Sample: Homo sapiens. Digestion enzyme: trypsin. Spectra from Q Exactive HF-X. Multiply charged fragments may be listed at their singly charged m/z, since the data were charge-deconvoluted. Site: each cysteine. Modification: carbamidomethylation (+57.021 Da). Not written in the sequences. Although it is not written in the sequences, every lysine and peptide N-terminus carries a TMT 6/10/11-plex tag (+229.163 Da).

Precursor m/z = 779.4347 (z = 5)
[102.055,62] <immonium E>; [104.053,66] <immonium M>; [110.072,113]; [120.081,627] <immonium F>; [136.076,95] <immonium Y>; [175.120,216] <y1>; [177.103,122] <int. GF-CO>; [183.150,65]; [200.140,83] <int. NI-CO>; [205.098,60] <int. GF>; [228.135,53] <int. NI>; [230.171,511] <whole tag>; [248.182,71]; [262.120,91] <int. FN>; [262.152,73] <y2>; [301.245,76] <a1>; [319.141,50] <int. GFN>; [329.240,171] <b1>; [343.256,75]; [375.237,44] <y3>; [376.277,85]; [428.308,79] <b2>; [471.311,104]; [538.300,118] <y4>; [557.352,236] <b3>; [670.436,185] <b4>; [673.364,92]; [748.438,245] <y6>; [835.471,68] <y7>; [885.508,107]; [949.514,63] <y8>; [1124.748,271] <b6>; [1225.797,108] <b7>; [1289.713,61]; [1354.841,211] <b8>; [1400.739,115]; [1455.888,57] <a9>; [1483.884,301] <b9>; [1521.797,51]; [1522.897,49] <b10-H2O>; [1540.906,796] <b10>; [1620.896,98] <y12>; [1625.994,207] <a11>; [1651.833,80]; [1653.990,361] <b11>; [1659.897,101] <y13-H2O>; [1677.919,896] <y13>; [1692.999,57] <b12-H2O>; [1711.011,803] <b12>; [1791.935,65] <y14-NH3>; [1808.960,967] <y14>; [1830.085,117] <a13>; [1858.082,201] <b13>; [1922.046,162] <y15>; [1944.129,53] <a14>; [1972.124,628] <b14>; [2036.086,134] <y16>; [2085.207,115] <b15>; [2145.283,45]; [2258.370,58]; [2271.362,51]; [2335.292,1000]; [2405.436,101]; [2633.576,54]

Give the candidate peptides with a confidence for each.
#1 VVELPKTEEGLGFNIMGGKEQNSPIYISR [firm]

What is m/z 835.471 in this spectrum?
Peak at m/z 835.471, assigned y7: the last 7 residues (SPIYISR), charge 1+.

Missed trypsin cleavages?
2, located after K6 and K19.